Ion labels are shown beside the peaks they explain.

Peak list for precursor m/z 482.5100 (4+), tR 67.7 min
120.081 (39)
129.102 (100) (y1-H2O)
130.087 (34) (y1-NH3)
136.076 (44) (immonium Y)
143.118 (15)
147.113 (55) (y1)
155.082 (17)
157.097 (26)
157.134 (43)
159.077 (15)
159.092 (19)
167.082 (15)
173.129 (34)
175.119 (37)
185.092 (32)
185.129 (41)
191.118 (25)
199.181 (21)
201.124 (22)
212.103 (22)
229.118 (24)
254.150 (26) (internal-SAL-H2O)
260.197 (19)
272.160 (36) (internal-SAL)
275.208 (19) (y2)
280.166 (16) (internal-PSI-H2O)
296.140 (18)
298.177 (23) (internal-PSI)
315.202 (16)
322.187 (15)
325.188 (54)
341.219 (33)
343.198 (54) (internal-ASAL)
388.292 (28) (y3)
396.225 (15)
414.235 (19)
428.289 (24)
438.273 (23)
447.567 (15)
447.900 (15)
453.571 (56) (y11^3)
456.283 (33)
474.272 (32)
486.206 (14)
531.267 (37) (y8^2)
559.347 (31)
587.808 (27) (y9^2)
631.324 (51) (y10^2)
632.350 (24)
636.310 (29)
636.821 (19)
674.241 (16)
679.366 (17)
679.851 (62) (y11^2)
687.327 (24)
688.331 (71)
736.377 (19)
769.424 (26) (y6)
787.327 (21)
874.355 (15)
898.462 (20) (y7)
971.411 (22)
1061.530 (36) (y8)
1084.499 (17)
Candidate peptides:
1. (ac)-LASALAPSIYEHEDIKK 0.99
Monoisotopic mass: 1926.0098 Da
Precursor error: +0.5 ppm
Protein match: DNA replication licensing factor MCM4 (MCM4, P33991)
Residues: 462-478
Protein's organism: Homo sapiens
Stretches of unproven order: L1-A6, H12-D14

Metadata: Sample from Homo sapiens. Experimental condition: run type: fraction series; strain: HEK293; material: cells; dose: 250 µg peptide; fraction: 05. For digestion, trypsin was used. Method used for fragmentation: HCD.